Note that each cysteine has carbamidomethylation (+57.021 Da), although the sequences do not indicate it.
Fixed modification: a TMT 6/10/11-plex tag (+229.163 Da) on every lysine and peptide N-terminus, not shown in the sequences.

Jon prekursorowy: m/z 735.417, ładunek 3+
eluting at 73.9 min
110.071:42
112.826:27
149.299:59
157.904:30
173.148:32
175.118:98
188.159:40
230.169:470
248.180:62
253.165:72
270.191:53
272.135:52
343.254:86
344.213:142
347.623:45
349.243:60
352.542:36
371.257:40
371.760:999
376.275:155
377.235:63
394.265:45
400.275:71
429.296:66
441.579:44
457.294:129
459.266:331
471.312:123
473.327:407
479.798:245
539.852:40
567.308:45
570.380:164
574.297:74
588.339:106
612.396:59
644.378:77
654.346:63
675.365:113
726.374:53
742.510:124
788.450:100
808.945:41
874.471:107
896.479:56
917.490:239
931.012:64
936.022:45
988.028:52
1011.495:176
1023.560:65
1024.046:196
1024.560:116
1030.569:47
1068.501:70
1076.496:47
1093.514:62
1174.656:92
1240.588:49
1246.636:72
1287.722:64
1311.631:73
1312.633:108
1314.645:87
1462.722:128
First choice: NLMSLELTDTDIRPK
Estimated confidence: very strong
Mods: only the fixed ones
Elemental formula: C90[13C]8H168N22[15N]2O30S
Cleavages seen: 11 of 14
Protein's organism: Mus musculus
Precursor neutral mass: 2203.229 Da
Stretches of unproven order: T8-D9, T10-D11, I12-R13
Marked peaks: cleaved tag at 230.169, int(IR) at 270.191, b(1) at 344.213, y(4)^2 at 371.760, y(1) at 376.275, a(2) at 429.296, b(2) at 457.294, y(2) at 473.327, y(6)^2 at 479.798, b(3) at 588.339, y(3)-17 at 612.396, y(9)^2 at 644.378, b(4) at 675.365, y(4) at 742.510, b(5) at 788.450, y(12)^2 at 808.945, y(13)^2 at 874.471, b(6) at 917.490, y(14)^2 at 931.012, b(7) at 1030.569, y(8) at 1174.656, b(9) at 1246.636, y(9) at 1287.722, b(11) at 1462.722

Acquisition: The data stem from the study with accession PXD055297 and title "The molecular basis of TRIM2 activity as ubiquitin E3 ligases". Species in the dataset: Homo sapiens and Mus musculus. Conditions of this sample: method: TMT isobaric labelling, high pH reversed-phase fractionation, nanoLC-MS/MS DDA; fraction: fraction 3. Protease used: trypsin. Fragmentation method: HCD.